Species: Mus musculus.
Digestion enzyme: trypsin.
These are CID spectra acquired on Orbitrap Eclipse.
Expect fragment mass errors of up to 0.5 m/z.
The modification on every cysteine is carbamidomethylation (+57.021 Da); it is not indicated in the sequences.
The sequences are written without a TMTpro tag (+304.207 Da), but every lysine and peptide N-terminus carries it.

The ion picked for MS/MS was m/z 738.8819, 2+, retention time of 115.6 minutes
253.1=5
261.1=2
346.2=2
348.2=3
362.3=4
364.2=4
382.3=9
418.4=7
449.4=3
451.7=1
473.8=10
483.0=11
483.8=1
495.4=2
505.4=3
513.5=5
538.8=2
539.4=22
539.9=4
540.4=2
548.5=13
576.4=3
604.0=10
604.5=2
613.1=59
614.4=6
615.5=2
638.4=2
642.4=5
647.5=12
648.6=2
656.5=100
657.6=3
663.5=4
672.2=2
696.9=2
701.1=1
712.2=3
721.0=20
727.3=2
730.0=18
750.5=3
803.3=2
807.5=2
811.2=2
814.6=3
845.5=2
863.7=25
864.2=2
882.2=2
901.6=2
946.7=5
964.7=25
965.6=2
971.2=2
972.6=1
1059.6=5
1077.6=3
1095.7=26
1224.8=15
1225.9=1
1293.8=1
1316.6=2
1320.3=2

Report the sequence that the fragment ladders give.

Precursor (2+) at m/z 738.8819: neutral mass 1475.749 Da.

y series from the C-terminal end, starting value H2O + H+ (19.018):
y(n) 382.3: +363.3 = a stretch of undetermined residues
y(n) 513.5: +131.2 = M
y(n) 614.4: +100.9 = T
y(n) 814.6: +200.2 = a gap, perhaps A + E, or L/I + S, or T + V
y(n) 1059.6: +245.0 = a gap, perhaps M + N
What remains between the final y ion and the whole peptide (MH+)? 417.2 = L/I with the terminal +304.21

b ions: N-terminus first, starting mass one proton (1.007):
b1 418.4: +417.4 = L/I with the terminal +304.21
b2 505.4: +87.0 = S
b3 576.4: +71.0 = A
b4 663.5: +87.1 = S
b5 750.5: +87.0 = S
b6 863.7: +113.2 = L/I
b7 964.7: +101.0 = T
b8 1095.7: +131.0 = M
b9 1224.8: +129.1 = E
Interval from the last b ion to the full peptide (MH+ less H2O): 233.9 = a gap, perhaps A + Y, or F + S, or H + P, or M(+15.99) + S

Combined: LSASSLTME(233.9 Da). These steps give only the mass of each gap. L is written for L/I.

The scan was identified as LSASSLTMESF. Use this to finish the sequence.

233.9 = SF (calculated 234.100)
Its calculated mass is 1475.750 Da, and the precursor gives 1475.749.

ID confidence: near certain, 99%
Fragment ions:
364.2	y3-H2O
382.3	y3
418.4	b1
495.4	y4-H2O
505.4	b2
513.5	y4
548.5	a3
576.4	b3
614.4	y5
615.5	y5 13C
663.5	b4
730.0	precursor-H2O^2
750.5	b5
814.6	y7
863.7	b6
946.7	b7-H2O
964.7	b7
965.6	b7 13C
1059.6	y10
1077.6	b8-H2O
1095.7	b8
1224.8	b9
1225.9	b9 13C
1293.8	b10-H2O